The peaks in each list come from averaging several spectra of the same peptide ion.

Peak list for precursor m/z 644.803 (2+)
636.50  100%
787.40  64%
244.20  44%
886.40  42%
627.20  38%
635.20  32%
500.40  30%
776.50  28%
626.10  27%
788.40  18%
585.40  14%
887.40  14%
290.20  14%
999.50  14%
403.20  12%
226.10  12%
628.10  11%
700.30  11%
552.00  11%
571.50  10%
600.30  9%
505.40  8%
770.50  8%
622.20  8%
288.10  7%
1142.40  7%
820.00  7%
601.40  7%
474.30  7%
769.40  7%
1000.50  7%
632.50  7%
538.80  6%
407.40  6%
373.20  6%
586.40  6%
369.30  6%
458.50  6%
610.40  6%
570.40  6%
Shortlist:
1. WCIVSDHEATK, 99%
Modifications: none
Calculated monoisotopic mass: 1287.5918 Da
Intensity explained: 41%
Bond coverage: 7 of 10
Annotation: y5+ (585.40) | y6+ (700.30) | y7+ (787.40) | y8+ (886.40) | y9+ (999.50) | y9++ (500.40) | y10++ (552.00) | b2+ (290.20) | b3+ (403.20) | b10+ (1142.40) | y7-H2O+ (769.40) | a4+ (474.30) | y5+ isotope (586.40) | y7+ isotope (788.40) | y8+ isotope (887.40) | y9+ isotope (1000.50)

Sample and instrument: The material is from Rattus norvegicus. MS2 fragmentation method: CID. MS2 resolution: low (0.5 m/z tolerance).